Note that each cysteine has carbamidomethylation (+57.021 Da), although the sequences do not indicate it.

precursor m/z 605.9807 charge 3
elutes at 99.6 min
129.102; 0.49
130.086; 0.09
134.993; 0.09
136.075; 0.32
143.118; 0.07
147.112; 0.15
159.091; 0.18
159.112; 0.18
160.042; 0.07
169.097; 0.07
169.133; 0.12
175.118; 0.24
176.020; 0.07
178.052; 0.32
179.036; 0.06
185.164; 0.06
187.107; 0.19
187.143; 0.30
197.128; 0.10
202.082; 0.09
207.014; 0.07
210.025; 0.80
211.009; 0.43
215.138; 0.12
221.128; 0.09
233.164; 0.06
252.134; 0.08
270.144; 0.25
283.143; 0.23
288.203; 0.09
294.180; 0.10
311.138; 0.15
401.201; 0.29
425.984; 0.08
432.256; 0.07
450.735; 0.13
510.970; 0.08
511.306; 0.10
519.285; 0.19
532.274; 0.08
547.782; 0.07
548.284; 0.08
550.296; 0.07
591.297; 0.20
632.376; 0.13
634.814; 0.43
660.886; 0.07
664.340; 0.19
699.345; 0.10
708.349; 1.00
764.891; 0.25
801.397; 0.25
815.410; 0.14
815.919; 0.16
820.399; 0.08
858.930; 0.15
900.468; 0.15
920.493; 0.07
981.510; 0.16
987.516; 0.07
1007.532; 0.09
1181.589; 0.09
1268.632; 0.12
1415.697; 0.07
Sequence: VSTIFSSSSCKLSGLSR
Confidence: firm, 99%
Also possible: none close
PTMs: only the fixed ones
Calculated monoisotopic mass: 1814.9196 Da
Mass error: +0.3 ppm
Explained intensity: 40%
Bond coverage: 13 of 16
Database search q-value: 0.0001
Order not shown by the fragments: C10-K11, G14-S16
Assigned peaks: 175.118 is y1, 432.256 is y4, 519.285 is y5, 632.376 is y6, 920.493 is y8, 1007.532 is y9, 547.782 is y10++, 1181.589 is y11, 591.297 is y11++, 1268.632 is y12, 634.814 is y12++, 1415.697 is y13, 708.349 is y13++, 764.891 is y14++, 815.410 is y15++, 858.930 is y16++, 187.107 is b2, 699.345 is y13-H2O++, 169.097 is b2-H2O, 270.144 is b3-H2O, 159.112 is a2, 548.284 is y10++ isotope, 815.919 is y15++ isotope

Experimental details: Species listed for the study: Homo sapiens and Mus musculus. Digestion of the proteins employed trypsin. The data come from Q Exactive.